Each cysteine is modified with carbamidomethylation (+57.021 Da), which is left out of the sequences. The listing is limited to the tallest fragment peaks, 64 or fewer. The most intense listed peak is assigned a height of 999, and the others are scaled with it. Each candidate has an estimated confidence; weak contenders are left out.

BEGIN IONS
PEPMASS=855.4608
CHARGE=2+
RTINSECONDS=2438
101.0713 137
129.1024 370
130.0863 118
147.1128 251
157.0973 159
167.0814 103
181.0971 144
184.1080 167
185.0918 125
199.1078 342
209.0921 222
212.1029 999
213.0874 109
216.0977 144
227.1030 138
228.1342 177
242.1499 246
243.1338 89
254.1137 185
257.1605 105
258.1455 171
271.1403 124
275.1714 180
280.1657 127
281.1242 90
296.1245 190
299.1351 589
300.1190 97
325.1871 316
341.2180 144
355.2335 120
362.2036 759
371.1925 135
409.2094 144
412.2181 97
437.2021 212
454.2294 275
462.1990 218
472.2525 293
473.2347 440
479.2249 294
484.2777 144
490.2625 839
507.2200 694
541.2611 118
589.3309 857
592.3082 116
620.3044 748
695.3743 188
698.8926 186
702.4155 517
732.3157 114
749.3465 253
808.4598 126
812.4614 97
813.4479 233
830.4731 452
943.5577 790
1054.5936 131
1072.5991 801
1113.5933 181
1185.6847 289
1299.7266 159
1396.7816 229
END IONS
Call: EPSPNLQ[+0.9840]LQIVQSQK
Probability correct: 0.99
Next best: n/a
Modifications: deamidation on Q7 | Molecular formula: C74H124N20O26 | Calculated monoisotopic mass: 1708.8996 Da | Precursor mass error: +4.4 ppm | Explained intensity: 87% | Cleavages seen: 13 of 14 | Protein: Titin (TTN, Q8WZ42) | Residues: 3828-3842 | Order not fixed by the main ion series: E1-P2
Ions assigned:
* 101.0713 = imm. Q
* 129.1024 = y1-H2O
* 130.0863 = y1-NH3
* 147.1128 = y1
* 157.0973 = int. PS-CO
* 167.0814 = int. PS-H2O
* 184.1080 = int. PN-CO
* 185.0918 = int. PS
* 199.1078 = a2
* 209.0921 = b2-H2O
* 212.1029 = int. PN
* 216.0977 = int. QS
* 227.1030 = b2
* 228.1342 = int. NL
* 242.1499 = int. LQ
* 243.1338 = int. LQ[+0.9840]
* 257.1605 = y2-H2O
* 258.1455 = y2-NH3
* 275.1714 = y2
* 281.1242 = int. SPN-H2O
* 296.1245 = b3-H2O
* 299.1351 = int. SPN
* 325.1871 = int. PNL
* 341.2180 = int. QIV
* 355.2335 = int. LQI
* 362.2036 = y3
* 371.1925 = int. Q[+0.9840]LQ
* 412.2181 = int. SPNL
* 454.2294 = int. PNLQ[+0.9840]
* 472.2525 = y4-H2O
* 473.2347 = y4-NH3
* 484.2777 = int. LQ[+0.9840]LQ
* 490.2625 = y4
* 507.2200 = b5-H2O
* 589.3309 = y5
* 620.3044 = b6-H2O
* 695.3743 = int. PNLQ[+0.9840]LQ
* 698.8926 = y12++
* 702.4155 = y6
* 749.3465 = b7-H2O
* 812.4614 = y7-H2O
* 813.4479 = y7-NH3
* 830.4731 = y7
* 943.5577 = y8
* 1054.5936 = y9-H2O
* 1072.5991 = y9
* 1185.6847 = y10
* 1299.7266 = y11
* 1396.7816 = y12

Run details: Origin (species): Homo sapiens. Sample details: clinical group: histologically normal; time: adult; material: heart; extract: basic reversed-phase peptide fractionation; method: basic reversed-phase fractionation, LTQ Orbitrap Velos; fraction: 10. The digesting enzyme was trypsin. The experiment used HCD for fragmentation.